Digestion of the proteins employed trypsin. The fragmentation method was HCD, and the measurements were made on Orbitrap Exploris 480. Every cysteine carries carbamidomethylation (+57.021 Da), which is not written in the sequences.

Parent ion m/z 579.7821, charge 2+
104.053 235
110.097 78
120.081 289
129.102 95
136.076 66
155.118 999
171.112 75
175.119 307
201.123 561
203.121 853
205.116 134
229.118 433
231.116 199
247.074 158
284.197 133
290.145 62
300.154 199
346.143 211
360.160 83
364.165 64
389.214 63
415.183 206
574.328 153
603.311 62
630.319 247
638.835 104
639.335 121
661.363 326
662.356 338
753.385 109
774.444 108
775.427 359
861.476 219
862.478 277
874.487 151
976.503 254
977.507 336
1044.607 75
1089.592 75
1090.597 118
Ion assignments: 120.08 [Imm-F] | 175.12 [y1] | 290.15 [y2] | 364.17 [b3-H2O] | 630.32 [y6]
Putative peptide: FSFFPATADR - good, 90%
Elemental formula: C55H75N13O15
Monoisotopic mass: 1157.5506 Da
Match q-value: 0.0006
Residues whose order the peaks leave open: F1-F4, P5-A8
Likely interfering peptide: VMDLADLDSLSGKVDR, charge 3, m/z 578.63; its peaks: 231.12 [b2] | 346.14 [b3] | 389.21 [y3] | 574.33 [y5] | 661.36 [y6] | 774.44 [y7] | 861.48 [y8] | 976.50 [y9] | 1089.59 [y10]